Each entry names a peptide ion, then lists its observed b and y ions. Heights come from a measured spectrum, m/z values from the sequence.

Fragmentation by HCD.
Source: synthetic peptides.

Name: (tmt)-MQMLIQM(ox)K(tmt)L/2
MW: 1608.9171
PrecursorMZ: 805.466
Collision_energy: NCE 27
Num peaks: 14
361.211 93 b1
489.269 54 b2
489.360 23 y2
620.310 54 b3
636.395 39 y3
733.394 87 b4
739.919 100 b8²⁺
764.454 95 y4
846.478 98 b5
877.538 47 y5
974.536 50 b6
990.622 23 y6
1121.662 22 y7
1249.721 37 y8

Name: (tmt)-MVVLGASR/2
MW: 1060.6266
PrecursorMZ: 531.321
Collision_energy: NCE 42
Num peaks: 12
175.119 90 y1
262.151 10 y2
361.211 76 b1
390.210 20 y4
460.279 95 b2
503.294 24 y5
559.348 100 b3
602.362 25 y6
672.432 31 b4
701.430 33 y7
729.453 61 b5
800.490 16 b6

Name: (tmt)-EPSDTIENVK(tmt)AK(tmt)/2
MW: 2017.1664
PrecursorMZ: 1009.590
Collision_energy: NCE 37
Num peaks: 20
359.213 100 b1
376.276 29 y1
447.313 15 y2
543.298 6 b3
658.325 45 b4
680.932 15 y8²⁺
759.372 11 b5
786.438 15 b10²⁺
804.571 28 y3
821.956 14 b11²⁺
830.488 84 y11²⁺
872.456 5 b6
903.639 7 y4
1001.499 8 b7
1017.682 13 y5
1115.542 6 b8
1146.725 11 y6
1214.610 6 b9
1360.856 12 y8
1659.968 10 y11

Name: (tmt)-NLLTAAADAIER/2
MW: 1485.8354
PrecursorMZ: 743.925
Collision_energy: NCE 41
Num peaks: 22
175.119 67 y1
304.162 8 y2
344.213 73 b1
417.246 5 y3
457.297 51 b2
488.283 100 y4
570.381 32 b3
603.310 5 y5
671.429 26 b4
674.347 5 y6
742.466 23 b5
745.384 7 y7
813.503 17 b6
816.421 11 y8
884.540 6 b7
917.469 23 y9
999.567 28 b8
1030.553 18 y10
1070.604 11 b9
1143.637 11 y11
1183.688 1 b10
1312.731 5 b11

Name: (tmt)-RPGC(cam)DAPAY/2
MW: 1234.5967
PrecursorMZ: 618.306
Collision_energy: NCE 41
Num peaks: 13
182.081 5 y1
253.118 4 y2
350.171 7 y3
350.692 3 b4²⁺
386.271 8 b1
408.205 100 b5²⁺
443.724 11 b6²⁺
492.250 14 b7²⁺
527.769 3 b8²⁺
540.346 2 b3
700.376 1 b4
815.403 34 b5
886.440 6 b6

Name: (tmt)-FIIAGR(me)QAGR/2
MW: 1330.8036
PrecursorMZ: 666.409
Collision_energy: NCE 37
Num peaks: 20
175.119 32 y1
232.140 5 y2
303.178 11 y3
329.691 3 y6²⁺
377.239 100 b1
421.751 3 y8²⁺
431.236 14 y4
451.295 14 b6²⁺
478.293 15 y9²⁺
490.323 68 b2
515.324 7 b7²⁺
550.843 10 b8²⁺
579.353 28 b9²⁺
603.407 51 b3
674.444 36 b4
729.411 9 y7
731.465 18 b5
842.495 16 y8
901.582 6 b6
955.580 15 y9

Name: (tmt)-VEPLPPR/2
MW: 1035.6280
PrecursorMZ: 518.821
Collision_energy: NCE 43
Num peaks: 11
175.119 55 y1
272.172 12 y2
329.239 49 b1
369.224 43 y3
458.281 100 b2
482.309 3 y4
555.334 54 b3
579.361 74 y5
668.418 77 b4
708.404 13 y6
765.471 2 b5

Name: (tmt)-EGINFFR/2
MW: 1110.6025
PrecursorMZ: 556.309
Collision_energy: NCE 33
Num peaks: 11
175.119 100 y1
322.187 14 y2
359.213 30 b1
416.234 19 b2
469.256 6 y3
529.318 32 b3
583.299 8 y4
643.361 92 b4
753.404 42 y6
790.430 73 b5
937.498 30 b6

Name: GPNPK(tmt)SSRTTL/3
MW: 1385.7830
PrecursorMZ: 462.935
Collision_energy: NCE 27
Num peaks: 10
132.102 2 y1
155.081 4 b2
269.124 4 b3
362.221 2 b5²⁺
511.314 4 y7²⁺
559.840 100 y8²⁺
577.330 2 y5
616.862 29 y9²⁺
628.351 3 b10²⁺
664.362 7 y6